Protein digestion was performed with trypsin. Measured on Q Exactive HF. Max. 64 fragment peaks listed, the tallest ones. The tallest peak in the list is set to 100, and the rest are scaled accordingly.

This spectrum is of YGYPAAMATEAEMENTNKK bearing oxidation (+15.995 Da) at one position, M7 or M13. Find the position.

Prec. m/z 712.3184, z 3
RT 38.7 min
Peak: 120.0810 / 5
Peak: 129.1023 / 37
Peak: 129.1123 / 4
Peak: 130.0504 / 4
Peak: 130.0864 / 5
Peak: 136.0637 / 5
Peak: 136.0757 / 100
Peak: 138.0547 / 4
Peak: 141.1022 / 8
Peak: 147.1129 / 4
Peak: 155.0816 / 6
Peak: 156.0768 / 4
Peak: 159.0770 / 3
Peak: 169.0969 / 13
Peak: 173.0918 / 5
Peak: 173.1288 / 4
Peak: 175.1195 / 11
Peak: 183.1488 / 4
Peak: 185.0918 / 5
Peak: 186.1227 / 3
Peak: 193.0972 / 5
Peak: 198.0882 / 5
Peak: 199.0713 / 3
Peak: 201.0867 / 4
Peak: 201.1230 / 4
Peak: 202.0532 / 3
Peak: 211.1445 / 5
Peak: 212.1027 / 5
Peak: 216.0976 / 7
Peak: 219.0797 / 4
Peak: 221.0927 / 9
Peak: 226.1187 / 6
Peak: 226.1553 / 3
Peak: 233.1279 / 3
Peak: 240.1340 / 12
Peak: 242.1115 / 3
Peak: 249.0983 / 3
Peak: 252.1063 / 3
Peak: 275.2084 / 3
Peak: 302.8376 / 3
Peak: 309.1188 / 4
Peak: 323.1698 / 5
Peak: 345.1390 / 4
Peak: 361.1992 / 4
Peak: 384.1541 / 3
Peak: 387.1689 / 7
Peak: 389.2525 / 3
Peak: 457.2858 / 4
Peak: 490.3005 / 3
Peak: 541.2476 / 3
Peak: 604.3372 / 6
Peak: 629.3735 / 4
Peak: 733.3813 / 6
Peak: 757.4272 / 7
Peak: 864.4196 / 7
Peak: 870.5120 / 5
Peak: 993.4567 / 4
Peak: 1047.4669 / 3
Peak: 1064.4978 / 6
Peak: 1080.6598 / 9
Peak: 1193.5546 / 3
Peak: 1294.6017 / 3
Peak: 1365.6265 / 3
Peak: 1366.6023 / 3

The assignment to M7 agrees with y7 at 864.4196, y8 at 993.4567 and y9 at 1064.4978, while the assignment to M13 does not. Position of the modification: M7. Written out: YGYPAAM[Oxidation]ATEAEMENTNKK.

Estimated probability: 99%
Assigned peaks: y1-H2O (129.10), y1-NH3 (130.09), imm. Y (136.08), internal PA-CO (141.10), y1 (147.11), internal AT-H2O (155.08), internal PA (169.10), internal AT (173.09), a2 (193.10), internal NT-H2O (198.09), internal EA (201.09), internal NT (216.10), internal AM[Oxidation] (219.08), b2 (221.09), internal PAA (240.13), y2 (275.21), internal ENT (345.14), b3 (384.15), internal PAAM[Oxidation] (387.17), y3 (389.25), y4 (490.30), y5 (604.34), y6 (733.38), y7 (864.42), y8 (993.46), y9-NH3 (1047.47), y9 (1064.50), y10 (1193.55), y11 (1294.60), y12 (1365.63)